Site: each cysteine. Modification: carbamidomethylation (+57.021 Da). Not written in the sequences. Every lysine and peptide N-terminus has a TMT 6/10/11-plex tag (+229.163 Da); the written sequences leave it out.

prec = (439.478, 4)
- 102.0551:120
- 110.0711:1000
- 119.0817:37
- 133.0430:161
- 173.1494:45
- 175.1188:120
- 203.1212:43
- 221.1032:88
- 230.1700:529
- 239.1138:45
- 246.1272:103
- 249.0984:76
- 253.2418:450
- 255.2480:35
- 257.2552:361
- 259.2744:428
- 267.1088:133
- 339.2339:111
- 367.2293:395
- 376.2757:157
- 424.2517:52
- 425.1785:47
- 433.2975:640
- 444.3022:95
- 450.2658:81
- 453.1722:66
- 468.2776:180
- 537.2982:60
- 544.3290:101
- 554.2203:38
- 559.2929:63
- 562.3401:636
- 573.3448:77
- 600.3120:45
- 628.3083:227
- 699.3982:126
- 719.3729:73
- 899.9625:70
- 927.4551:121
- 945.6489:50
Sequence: HTCIADEHEGK (99%)
Formula: C68[13C]8H121N19[15N]2O24S; Matched intensity: 68%; Cleavages seen: 8 of 10; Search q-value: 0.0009; Protein: Uncharacterized protein (MGAL_10B061575, A0A8B6EA84)
Fragment annotation: y_1 +K (376.2757) | y_2 +G (433.2975) | y_3 +E (562.3401) | y_4 +H (699.3982) | b_1 +H (367.2293) | b_2 +T (468.2776) | b_3 +C (628.3083) | b_6 +IAD (927.4551) | y_3-H2O (544.3290) | b_2-H2O (450.2658) | a_1 (339.2339) | a_3 (600.3120) | int. EH-CO (239.1138) | int. EH-H2O (249.0984) | int. EH (267.1088) | int. ADEH (453.1722) | Imm-E (102.0551) | Imm-H (110.0711) | Imm-C(cam) (133.0430) | intact tag (230.1700)

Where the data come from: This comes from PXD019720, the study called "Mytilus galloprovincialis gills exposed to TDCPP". Material from Mytilus galloprovincialis was analysed. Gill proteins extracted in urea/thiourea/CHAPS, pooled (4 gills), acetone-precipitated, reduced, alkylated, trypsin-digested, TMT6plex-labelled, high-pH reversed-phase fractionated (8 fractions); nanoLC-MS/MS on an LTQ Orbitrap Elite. The sample: run type: fraction series; material: gills; mixed conditions: control, solvent control (acetone) and TDCPP 10 µg/L at 7 and 28 days; extract: high pH reversed-phase peptide fraction; fraction: fraction 1. Enzymatic digestion was performed using trypsin. These spectra were measured on LTQ Orbitrap Elite.